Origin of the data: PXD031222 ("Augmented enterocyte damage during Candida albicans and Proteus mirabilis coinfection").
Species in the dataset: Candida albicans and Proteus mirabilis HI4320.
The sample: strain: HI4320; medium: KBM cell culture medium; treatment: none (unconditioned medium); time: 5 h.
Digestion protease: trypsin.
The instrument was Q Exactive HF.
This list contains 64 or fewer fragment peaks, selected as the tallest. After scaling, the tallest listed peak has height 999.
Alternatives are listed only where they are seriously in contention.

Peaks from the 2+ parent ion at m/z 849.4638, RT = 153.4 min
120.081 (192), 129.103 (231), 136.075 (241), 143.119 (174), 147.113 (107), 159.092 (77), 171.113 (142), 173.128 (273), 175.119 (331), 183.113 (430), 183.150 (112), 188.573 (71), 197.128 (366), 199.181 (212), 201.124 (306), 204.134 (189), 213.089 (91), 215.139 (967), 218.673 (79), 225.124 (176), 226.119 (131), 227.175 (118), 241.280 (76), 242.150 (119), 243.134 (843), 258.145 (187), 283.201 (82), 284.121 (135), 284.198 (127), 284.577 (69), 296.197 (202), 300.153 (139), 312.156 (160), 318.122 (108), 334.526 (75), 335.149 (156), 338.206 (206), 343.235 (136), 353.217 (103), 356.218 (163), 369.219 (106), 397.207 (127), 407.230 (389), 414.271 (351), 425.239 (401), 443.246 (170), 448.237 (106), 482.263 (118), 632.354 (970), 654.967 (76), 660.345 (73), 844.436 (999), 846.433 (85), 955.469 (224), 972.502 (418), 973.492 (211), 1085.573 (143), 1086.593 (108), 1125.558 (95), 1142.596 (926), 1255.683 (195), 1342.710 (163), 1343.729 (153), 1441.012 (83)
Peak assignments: 175.12: y1, 335.15: y2, 448.24: y3, 632.35: y5, 844.44: y7, 972.50: y8, 1085.57: y9, 1142.60: y10, 1255.68: y11, 1342.71: y12, 243.13: b2, 356.22: b3, 443.25: b4, 318.12: y2-NH3, 955.47: y8-NH3, 225.12: b2-H2O, 338.21: b3-H2O, 425.24: b4-H2O, 215.14: a2, 143.12: IG-CO internal, 171.11: IG internal, 173.13: LS-CO internal, 183.11: LS-H2O internal, 199.18: LL-CO internal, 201.12: LS internal, 213.09: PD internal, 226.12: QP internal, 227.18: LL internal, 242.15: IQ internal, 258.15: SIG internal, 284.20: IGI internal, 300.15: DAL internal, 397.21: PDAL internal
Call: ELLSIGIQPDALIC(cam)R
Estimated confidence: 99%
Modified residues: carbamidomethylation on C14; Molecular formula: C74H128N20O23S; Theoretical neutral mass: 1696.9182 Da; Mass error: -3.0 ppm; Explained intensity: 69%; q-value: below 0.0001; From protein: CTP synthase (pyrG, B4EUF6); Organism: Proteus mirabilis; Neutral mass: 1696.913 Da; Order taken from the database: E1-L2, P9-D10, A11-L12